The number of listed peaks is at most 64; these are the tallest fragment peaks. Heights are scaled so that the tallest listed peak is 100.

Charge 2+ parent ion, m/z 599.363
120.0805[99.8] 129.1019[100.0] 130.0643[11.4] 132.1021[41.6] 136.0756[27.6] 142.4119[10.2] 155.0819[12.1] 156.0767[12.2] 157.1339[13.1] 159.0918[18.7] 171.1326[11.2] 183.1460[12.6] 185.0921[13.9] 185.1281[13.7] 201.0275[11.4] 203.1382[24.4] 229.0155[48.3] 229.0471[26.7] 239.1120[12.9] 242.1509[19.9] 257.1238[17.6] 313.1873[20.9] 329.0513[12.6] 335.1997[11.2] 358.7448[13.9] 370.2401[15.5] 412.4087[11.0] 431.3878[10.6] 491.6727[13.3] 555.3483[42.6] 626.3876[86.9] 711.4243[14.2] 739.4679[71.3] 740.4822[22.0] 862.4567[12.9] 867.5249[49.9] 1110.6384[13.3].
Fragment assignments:
132.1021,y1+ +L
203.1382,y2+ +A
555.3483,b5+
626.3876,b6+ +A
739.4679,b7+ +L
370.2401,b7++
867.5249,b8+ +Q
185.1281,y2-H2O+
313.1873,y3-H2O+
Peptide call: KAEILALQQAL [99%]
Bonds covered: 6 of 10
Source protein: Citron Rho-interacting kinase (CIT, O14578)
Protein positions: 1097-1107
Species: Homo sapiens
Precursor neutral mass: 1196.711 Da

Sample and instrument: Sampled organism(s): Homo sapiens. Cleaved with Lys-N. Instrument: Orbitrap Eclipse (fragmentation by HCD).